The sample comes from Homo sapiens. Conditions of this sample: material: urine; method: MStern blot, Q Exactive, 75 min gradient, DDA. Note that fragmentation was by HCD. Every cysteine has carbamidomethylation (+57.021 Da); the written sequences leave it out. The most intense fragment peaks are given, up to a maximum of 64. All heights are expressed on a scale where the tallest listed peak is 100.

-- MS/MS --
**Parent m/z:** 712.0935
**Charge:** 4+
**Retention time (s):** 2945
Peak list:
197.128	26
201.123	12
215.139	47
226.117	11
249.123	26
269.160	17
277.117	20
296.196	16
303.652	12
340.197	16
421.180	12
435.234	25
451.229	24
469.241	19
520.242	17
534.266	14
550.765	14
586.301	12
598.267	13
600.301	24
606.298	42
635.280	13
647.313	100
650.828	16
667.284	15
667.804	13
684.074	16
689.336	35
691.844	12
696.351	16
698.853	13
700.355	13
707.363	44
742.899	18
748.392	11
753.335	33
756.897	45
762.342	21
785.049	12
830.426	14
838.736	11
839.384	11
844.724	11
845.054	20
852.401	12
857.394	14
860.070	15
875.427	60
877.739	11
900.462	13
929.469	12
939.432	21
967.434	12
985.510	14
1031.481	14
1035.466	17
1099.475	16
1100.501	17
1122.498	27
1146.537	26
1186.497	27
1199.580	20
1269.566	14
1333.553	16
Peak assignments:
- 269.160: y2
- 340.197: y3
- 469.241: y4
- 606.298: y5
- 303.652: y5^2
- 753.335: y6
- 852.401: y7
- 939.432: y8
- 1099.475: y9
- 1186.497: y10
- 1333.553: y11
- 667.284: y11^2
- 844.724: y21^3
- 877.739: y22^3
- 215.139: b2
- 707.363: b12^2
- 756.897: b13^2
- 830.426: b14^2
- 451.229: y4-H2O
- 226.117: y4-H2O^2
- 689.336: y6-CH4SO
- 1035.466: y9-CH4SO
- 1122.498: y10-CH4SO
- 1269.566: y11-CH4SO
- 197.128: b2-H2O
- 296.196: b3-H2O
- 698.853: b12-NH3^2
- 748.392: b13-NH3^2
- 201.123: TV internal
- 845.054: y21^3 13C
Possible peptides:
1. LTVDKSRWQQGNVFSCSVM(+15.99)HEALH	99%
Modified residues: oxidation on M19; Formula: C122H189N37O38S2; Explained intensity: 49%; Bonds covered: 13 of 23; Neutral mass: 2844.345 Da